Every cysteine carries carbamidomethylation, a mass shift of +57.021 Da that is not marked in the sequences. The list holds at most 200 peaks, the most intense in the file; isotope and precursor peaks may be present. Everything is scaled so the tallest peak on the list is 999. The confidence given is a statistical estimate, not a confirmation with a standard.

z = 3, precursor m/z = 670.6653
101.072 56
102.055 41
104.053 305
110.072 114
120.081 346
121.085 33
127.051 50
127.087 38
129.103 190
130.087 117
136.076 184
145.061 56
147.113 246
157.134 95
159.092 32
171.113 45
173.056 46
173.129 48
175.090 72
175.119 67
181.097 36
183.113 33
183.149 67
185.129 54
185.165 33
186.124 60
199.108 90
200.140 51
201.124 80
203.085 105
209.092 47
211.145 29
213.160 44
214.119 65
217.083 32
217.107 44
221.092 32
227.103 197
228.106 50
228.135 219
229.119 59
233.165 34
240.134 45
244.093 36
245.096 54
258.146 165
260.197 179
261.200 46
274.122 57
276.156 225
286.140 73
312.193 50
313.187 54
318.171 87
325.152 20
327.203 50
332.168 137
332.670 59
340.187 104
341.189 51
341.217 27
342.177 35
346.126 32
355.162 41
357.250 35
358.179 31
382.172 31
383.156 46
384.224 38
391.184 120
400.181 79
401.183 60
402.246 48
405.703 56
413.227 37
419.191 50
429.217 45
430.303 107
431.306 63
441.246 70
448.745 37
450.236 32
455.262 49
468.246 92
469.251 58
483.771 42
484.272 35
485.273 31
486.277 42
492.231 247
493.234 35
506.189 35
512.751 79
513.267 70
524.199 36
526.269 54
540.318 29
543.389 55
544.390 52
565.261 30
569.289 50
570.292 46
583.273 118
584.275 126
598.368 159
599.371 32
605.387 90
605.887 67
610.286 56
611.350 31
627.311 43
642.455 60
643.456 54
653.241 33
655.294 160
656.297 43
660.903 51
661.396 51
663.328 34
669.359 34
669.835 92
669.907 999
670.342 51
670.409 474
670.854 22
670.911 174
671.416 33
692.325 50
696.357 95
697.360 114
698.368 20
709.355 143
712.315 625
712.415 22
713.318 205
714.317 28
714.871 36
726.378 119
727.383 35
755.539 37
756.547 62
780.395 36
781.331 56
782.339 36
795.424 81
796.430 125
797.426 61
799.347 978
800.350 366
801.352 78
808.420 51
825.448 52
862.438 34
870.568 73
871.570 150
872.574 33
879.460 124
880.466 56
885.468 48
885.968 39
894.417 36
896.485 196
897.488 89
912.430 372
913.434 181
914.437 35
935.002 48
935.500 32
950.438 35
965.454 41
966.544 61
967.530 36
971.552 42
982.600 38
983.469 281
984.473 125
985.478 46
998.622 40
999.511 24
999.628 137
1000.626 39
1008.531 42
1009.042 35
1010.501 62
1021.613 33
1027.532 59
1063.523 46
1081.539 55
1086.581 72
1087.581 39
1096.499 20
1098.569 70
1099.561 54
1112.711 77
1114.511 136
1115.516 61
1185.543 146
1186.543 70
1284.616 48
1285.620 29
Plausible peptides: {"GDLNLNVVAMALSGYTDEK": "99%"}
Precursor mass error: -1.7 ppm; Bonds covered: 17 of 18; Stretches of unproven order: G1-D2
Peaks accounted for: y7 (799.347), y6 (712.315), y8 (912.430), y7 isotope (800.350), Imm-M (104.053), y9 (983.469), y4 (492.231), y1 (147.113), y2 (276.156), LN internal (228.135), y6 isotope (713.318), b9 (896.485), y1-H2O (129.103), Imm-Y (136.076), y8 isotope (913.434), a3 (258.146), y5 (655.294), y11 (1185.543), b7-NH3 (709.355), y10 (1114.511), y11-H2O²⁺ (584.275), y9 isotope (984.473), b9-NH3 (879.460), y3 (391.184), b7 (726.378), y1-NH3 (130.087), AM internal (203.085), AL-CO internal (157.134), b9 isotope (897.488), LS internal (201.124), b4 (400.181), y7 2nd isotope (801.352), b3 (286.140), AM-CO internal (175.090), b11 (1098.569), NLNV internal (441.246), y11 isotope (1186.543), b5 (513.267), NV internal (214.119), b10-NH3 (1010.501), y10 isotope (1115.516), NV-CO internal (186.124), DL internal (229.119), b10 (1027.532), AMA internal (274.122), b9-NH3 isotope (880.466), b6-NH3 (610.286), y7-H2O (781.331), a2 (145.061), b11-NH3 (1081.539), AL internal (185.129), NVV internal (313.187), b8 (825.448), b8-NH3 (808.420), LN-CO internal (200.140), LNV internal (327.203), LNLN internal (455.262), y12 (1284.616), LS-CO internal (173.129), b2 (173.056), b4-NH3 (383.156), y9 2nd isotope (985.478), VA internal (171.113), b6 (627.311), y5 isotope (656.297), Imm-E (102.055), y9-H2O (965.454), NVVA internal (384.224), y8-H2O (894.417), y7-H2O isotope (782.339), NLN internal (342.177), y8 2nd isotope (914.437), y4 isotope (493.234), b7 isotope (727.383), LS-H2O internal (183.113), TDE internal (346.126), TD internal (217.083), GY internal (221.092), b4-H2O (382.172), a5 (485.273), y12 isotope (1285.620), y6 2nd isotope (714.317), LNL internal (341.217), y10-H2O (1096.499)

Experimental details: The sample was obtained from Homo sapiens. Recorded for this sample: material: kidney tissue; method: LC-MS/MS, Q Exactive HF. Peptides were produced with trypsin as the protease. These are HCD spectra.